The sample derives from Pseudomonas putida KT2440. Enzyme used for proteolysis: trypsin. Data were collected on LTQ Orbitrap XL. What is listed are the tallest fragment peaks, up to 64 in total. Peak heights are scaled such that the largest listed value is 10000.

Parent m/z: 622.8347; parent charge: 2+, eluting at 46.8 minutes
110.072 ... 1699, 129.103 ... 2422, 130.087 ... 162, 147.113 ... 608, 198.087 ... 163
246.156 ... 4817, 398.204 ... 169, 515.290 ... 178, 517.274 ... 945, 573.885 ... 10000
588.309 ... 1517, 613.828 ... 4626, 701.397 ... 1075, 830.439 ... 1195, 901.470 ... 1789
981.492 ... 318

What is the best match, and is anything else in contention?
  QSKAELAGVDAR	99%

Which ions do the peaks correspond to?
{"198.087": "b2-H2O", "246.156": "y2", "398.204": "b4-NH3", "515.290": "y10 2+", "517.274": "y5", "588.309": "y6", "613.828": "parent-H2O 2+", "701.397": "y7", "830.439": "y8", "901.470": "y9", "981.492": "b10-H2O"}